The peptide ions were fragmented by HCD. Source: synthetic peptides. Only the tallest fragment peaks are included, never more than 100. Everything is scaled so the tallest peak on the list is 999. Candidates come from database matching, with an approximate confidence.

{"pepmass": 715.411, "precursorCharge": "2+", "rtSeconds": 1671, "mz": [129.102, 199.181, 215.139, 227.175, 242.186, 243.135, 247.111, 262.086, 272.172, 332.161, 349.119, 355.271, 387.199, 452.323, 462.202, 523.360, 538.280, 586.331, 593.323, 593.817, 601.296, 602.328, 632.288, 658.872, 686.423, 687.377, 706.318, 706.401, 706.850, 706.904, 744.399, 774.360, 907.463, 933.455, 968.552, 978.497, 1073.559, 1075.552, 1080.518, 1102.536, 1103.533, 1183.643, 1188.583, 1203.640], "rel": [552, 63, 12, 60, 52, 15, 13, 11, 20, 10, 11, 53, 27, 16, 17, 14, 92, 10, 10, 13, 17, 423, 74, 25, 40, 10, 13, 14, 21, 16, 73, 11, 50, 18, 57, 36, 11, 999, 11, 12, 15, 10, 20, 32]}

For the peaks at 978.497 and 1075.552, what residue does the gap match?
Observed 97.055, residue mass 97.053, matched to proline (P).

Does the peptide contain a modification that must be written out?
No reportable modification.

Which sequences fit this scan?
- LLKPAYGTSGGLPR (99%)

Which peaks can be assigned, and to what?
199.181: a2
227.175: b2
242.186: int(LK)
272.172: y2
332.161: int(PAY)
355.271: b3
452.323: b4
523.360: b5
538.280: y11++
586.331: y6
593.323: y12-H2O++
593.817: y12-NH3++
602.328: y12++
658.872: y13++
686.423: b6
687.377: y7
706.401: precursor-H2O++
706.904: precursor-NH3++
744.399: y8
907.463: y9
978.497: y10
1075.552: y11
1203.640: y12

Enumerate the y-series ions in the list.
y2, y6, y7, y8, y9, y10, y11, y12 and y13.

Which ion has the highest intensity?
The peak at m/z 1075.552 is assigned to y11, which represents the last 11 residues (PAYGTSGGLPR), charge 1+.

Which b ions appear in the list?
b2, b3, b4, b5 and b6.